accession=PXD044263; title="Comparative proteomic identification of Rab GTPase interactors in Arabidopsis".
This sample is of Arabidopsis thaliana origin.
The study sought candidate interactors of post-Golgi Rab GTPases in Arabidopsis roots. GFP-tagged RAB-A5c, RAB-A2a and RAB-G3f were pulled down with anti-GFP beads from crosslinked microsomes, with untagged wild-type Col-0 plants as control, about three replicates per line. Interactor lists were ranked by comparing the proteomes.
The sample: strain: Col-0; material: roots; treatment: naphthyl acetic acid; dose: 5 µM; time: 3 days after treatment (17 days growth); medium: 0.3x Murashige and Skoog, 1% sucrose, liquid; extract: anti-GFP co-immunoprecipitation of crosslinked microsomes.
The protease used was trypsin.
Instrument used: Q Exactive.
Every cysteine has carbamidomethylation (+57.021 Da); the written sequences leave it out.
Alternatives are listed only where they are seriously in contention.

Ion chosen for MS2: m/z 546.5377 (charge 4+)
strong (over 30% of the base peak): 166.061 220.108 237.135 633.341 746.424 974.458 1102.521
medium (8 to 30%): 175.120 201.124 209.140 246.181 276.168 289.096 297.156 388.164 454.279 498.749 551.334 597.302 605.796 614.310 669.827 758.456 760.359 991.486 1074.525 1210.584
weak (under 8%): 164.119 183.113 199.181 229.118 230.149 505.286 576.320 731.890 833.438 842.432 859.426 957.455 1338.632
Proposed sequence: VHPDRLDYVDQVLGACVVK
Confidence: secure, 99%
Modifications: only the fixed ones
Molecular formula: C96H155N27O29S
Error: +0.6 ppm
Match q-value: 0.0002
Order not shown by the fragments: V1-H2, P3-Y8, V9-D10, C16-V17, V18-K19
Peak labels: y2+ at 246.181; y4+ at 505.286; y5+ at 576.320; y6+ at 633.341; y7+ at 746.424; b2+ at 237.135; b8++ at 498.749; b10+ at 1210.584; b10++ at 605.796; b11+ at 1338.632; b11++ at 669.827; a2+ at 209.140; internal LD-CO at 201.124; internal LD at 229.118; internal GAC at 289.096; internal GACV at 388.164; internal PDRLD at 597.302; internal PDRLDY at 760.359